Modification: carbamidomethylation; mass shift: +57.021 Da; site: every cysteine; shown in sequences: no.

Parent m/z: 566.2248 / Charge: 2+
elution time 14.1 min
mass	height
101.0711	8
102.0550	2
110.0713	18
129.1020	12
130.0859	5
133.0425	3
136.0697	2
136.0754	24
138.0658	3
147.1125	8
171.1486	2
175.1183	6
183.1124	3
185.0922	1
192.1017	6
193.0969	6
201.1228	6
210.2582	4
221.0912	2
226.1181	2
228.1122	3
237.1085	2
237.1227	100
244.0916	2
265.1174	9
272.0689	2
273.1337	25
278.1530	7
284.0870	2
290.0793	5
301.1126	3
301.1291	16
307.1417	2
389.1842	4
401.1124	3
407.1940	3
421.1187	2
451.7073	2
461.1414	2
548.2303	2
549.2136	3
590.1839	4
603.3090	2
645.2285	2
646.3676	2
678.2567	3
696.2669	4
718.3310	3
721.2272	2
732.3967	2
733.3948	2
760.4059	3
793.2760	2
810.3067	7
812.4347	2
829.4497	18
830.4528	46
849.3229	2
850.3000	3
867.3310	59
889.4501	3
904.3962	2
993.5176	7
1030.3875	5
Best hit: TYGNECEMK - confident, 99%
Formula: C45H70N12O18S2 | Calculated mass: 1130.4372 Da | Precursor mass error: -1.9 ppm | Matched intensity: 57% | Bond coverage: 7 of 8 | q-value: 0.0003 | Protein match: Neurogenic locus notch homolog protein 1-like isoform X1 (LOC116305499, A0A6P8IW82) | Precursor neutral mass: 1130.435 Da
Explained peaks: 102.06 is Imm-E | 129.10 is y1-H2O | 130.09 is y1-NH3 | 133.04 is Imm-C(cam) | 136.08 is Imm-Y | 147.11 is y1 | 193.10 is int(YG-CO) | 221.09 is int(YG) | 237.12 is a2 | 244.09 is int(NE) | 265.12 is b2 | 272.07 is int(EC-H2O) | 278.15 is y2 | 290.08 is int(EC) | 301.11 is int(GNE) | 389.18 is y3-H2O | 407.19 is y3 | 421.12 is int(CEM) | 461.14 is int(GNEC) | 549.21 is y4-H2O | 678.26 is y5-H2O | 696.27 is y5 | 793.28 is y6-NH3 | 810.31 is y6 | 849.32 is y7-H2O | 850.30 is y7-NH3 | 867.33 is y7 | 1030.39 is y8

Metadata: The sample material stems from Actinia fragacea. Sample conditions: extract: SDT buffer protein extract, trypsin digest. The digestion used trypsin. Which instrument and fragmentation? Q Exactive HF and HCD.